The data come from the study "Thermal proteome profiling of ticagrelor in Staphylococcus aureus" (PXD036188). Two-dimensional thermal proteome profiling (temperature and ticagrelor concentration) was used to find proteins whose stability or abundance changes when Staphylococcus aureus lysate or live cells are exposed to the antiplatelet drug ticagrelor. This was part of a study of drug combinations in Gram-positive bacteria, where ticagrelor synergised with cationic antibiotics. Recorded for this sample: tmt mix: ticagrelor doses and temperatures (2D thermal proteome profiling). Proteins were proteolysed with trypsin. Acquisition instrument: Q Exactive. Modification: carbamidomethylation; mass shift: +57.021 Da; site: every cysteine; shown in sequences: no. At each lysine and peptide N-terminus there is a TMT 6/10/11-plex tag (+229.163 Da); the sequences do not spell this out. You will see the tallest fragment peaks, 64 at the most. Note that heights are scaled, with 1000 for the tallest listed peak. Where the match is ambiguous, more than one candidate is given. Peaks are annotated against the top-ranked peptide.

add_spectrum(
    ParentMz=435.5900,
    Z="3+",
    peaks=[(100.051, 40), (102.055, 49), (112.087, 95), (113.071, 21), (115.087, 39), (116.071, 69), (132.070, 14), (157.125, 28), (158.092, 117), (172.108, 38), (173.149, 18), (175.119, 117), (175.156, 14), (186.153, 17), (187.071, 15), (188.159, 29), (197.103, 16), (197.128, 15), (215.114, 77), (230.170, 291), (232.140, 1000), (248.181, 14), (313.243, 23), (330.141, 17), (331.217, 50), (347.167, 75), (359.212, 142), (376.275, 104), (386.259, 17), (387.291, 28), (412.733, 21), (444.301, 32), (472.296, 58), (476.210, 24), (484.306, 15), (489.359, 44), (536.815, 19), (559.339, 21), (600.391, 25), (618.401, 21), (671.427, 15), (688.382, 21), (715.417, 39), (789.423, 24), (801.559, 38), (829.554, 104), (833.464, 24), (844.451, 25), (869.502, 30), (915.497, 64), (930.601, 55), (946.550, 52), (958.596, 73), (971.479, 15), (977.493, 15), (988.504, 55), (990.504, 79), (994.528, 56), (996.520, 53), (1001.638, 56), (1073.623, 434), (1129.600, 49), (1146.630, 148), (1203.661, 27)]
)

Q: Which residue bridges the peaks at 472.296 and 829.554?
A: The distance between the peaks is 357.258, which fits the residue mass of lysine (K) with a TMT 6/10/11-plex tag, 357.258.

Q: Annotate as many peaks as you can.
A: 175.119 y1 +R, 232.140 y2 +G, 347.167 y3 +D, 476.210 y4 +E, 833.464 y5 +K, 946.550 y6 +I, 359.212 b1 +E, 472.296 b2 +I, 829.554 b3 +K, 958.596 b4 +E, 1073.623 b5 +D, 158.092 y1-NH3, 215.114 y2-NH3, 330.141 y3-NH3, 331.217 a1, 444.301 a2, 801.559 a3, 930.601 a4, 600.391 internal IKE, 715.417 internal IKED, 102.055 imm. E, 112.087 imm. R-NH3, 230.170 intact tag

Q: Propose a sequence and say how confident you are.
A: EIKEDGR 99%